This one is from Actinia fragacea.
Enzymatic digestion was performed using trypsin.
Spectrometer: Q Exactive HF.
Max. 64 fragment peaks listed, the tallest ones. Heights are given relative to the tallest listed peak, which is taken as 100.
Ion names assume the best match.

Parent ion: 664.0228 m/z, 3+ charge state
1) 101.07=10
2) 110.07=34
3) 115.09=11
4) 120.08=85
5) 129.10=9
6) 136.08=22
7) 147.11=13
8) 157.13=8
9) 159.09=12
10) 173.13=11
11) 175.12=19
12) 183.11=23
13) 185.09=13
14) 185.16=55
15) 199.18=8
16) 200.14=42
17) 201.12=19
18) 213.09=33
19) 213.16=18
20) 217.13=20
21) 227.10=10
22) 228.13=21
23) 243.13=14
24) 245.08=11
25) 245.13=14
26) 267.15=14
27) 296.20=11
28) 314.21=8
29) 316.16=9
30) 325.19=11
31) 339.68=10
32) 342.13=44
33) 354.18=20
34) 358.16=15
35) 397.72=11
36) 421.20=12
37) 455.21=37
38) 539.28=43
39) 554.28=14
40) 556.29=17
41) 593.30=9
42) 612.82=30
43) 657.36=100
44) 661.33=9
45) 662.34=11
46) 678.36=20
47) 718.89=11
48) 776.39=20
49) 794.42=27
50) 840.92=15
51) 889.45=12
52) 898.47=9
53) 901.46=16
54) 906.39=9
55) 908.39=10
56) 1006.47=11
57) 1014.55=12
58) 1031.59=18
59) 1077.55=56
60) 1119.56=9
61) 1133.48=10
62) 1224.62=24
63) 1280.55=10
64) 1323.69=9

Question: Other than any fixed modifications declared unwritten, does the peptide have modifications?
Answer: Modifications to report: none.

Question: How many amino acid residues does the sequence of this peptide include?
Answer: Residues: 17.

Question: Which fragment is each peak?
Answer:
| m/z | ion |
|---|---|
| 175.12 | y(1)+ |
| 657.36 | y(6)+ |
| 794.42 | y(7)+ |
| 397.72 | y(7)++ |
| 1077.55 | y(9)+ |
| 539.28 | y(9)++ |
| 1224.62 | y(10)+ |
| 612.82 | y(10)++ |
| 1323.69 | y(11)+ |
| 662.34 | y(11)++ |
| 718.89 | y(12)++ |
| 840.92 | y(14)++ |
| 889.45 | y(15)++ |
| 593.30 | y(15)+++ |
| 213.16 | b(2)+ |
| 554.28 | b(5)+ |
| 185.16 | a(2)+ |
| 173.13 | int SI-CO |
| 183.11 | int SI-H2O |
| 185.09 | int PS |
| 201.12 | int SI |
| 213.09 | int PD |
| 217.13 | int FP-CO |
| 243.13 | int EL |
| 245.08 | int DE |
| 245.13 | int FP |
| 342.13 | int PDE |
| 358.16 | int DEL |
| 455.21 | int LPDE |
| 101.07 | Imm-Q |
| 110.07 | Imm-H |
| 120.08 | Imm-F |
| 159.09 | Imm-W |

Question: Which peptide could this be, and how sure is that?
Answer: VLPDELVFPWHPSIGQR
P(correct): 99%